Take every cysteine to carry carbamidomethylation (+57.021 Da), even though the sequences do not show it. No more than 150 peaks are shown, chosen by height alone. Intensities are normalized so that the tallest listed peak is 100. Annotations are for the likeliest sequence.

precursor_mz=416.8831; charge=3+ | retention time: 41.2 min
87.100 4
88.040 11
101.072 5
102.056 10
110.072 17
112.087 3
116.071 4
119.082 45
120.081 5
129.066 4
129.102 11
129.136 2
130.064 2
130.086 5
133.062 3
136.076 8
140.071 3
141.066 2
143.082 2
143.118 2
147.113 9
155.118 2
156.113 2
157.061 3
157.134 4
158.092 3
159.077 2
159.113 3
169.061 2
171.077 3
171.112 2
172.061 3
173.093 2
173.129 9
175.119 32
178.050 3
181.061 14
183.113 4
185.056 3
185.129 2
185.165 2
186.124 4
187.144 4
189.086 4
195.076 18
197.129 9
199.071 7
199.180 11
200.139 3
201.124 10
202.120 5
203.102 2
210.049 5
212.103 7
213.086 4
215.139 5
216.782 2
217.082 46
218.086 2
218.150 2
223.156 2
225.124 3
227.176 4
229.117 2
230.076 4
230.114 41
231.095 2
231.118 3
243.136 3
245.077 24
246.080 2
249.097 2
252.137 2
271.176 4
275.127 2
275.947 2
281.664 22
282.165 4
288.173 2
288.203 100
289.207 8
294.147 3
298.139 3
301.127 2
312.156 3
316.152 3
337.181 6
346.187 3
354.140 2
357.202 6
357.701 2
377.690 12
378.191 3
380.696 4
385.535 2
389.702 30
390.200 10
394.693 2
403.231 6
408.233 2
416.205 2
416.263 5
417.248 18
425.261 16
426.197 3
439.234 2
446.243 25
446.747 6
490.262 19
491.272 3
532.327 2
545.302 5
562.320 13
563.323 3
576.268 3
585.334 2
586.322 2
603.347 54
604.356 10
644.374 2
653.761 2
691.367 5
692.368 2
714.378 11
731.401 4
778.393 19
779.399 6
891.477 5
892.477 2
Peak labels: y2 = 288.20, a2 = 217.08, y1 = 175.12, y6^2 = 389.70, y7^2 = 446.24, b2 = 245.08, y4^2 = 281.66, y6 = 778.39, Imm-H = 110.07, y3 = 425.26, y4 = 562.32, IL-CO internal = 199.18, a1 = 88.04, LS internal = 201.12, y6^2 M+1 = 390.20, Imm-E = 102.06, LS-CO internal = 173.13, y2 M+1 = 289.21, y7^2 M+1 = 446.75, y6 M+1 = 779.40, y5-H2O^2 = 337.18, EI-CO internal = 215.14, y5 = 691.37, y7 = 891.48, y2-NH3 = 271.18, LS-H2O internal = 183.11, y4^2 M+1 = 282.17, y6-H2O^2 = 380.70, IL internal = 227.18, Imm-R-NH3 = 112.09, EI-H2O internal = 225.12, y5^2 = 346.19, y1-NH3 = 158.09, y4 M+1 = 563.32, EI internal = 243.14, SEH internal = 354.14, b2 M+1 = 246.08, y3-NH3 = 408.23, y5 M+1 = 692.37, y7 M+1 = 892.48, a2 M+1 = 218.09, HH internal = 275.13
Candidate peptides:
#1 DEILSEHHIR (prob. 0.99)
Mods: none | Calculated monoisotopic mass: 1247.6258 Da | Error: +1.3 ppm | Explained intensity: 50% | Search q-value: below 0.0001 | Protein: Fatty acid-binding protein homolog 4 (lbp-4, Q23092) | Observed mass: 1247.627 Da

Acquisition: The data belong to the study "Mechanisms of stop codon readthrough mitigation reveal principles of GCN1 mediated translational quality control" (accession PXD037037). Species in the dataset: Caenorhabditis elegans and Homo sapiens. The protease here was trypsin. Recorded with HCD fragmentation (instrument: Q Exactive HF).